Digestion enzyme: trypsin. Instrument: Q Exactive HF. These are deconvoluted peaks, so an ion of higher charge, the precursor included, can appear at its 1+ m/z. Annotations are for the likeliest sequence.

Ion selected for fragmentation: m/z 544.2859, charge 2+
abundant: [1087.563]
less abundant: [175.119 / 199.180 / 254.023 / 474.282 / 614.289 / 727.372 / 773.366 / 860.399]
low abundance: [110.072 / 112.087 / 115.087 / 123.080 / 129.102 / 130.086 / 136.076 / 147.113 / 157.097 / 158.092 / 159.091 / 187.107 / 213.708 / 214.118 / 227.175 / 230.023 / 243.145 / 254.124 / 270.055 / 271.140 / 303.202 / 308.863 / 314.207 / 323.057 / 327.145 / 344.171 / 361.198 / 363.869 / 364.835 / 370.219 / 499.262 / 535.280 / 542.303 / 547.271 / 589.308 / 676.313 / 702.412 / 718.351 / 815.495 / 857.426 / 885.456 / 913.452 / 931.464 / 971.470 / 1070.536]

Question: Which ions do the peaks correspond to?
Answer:
175.119 y1 +R
361.198 y2 +W
474.282 y3 +L
589.308 y4 +D
718.351 y5 +E
214.118 b2 +VN
370.219 b3 +R
499.262 b4 +E
614.289 b5 +D
727.372 b6 +L
913.452 b7 +W
158.092 y1-17
344.171 y2-17
857.426 y6-17
971.470 y7-17
885.456 a7
535.280 precursor-18^2
1087.563 precursor
112.087 imm. R-17
159.091 imm. W

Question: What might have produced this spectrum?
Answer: VNREDLWR - 0.99

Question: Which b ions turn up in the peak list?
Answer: b2, b3, b4, b5, b6 and b7.

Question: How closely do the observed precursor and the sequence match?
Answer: The calculated m/z comes out at 544.2858, for an error of +0.2 ppm.

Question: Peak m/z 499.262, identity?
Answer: m/z 499.262: b4, the first 4 residues (VNRE), charge 1+.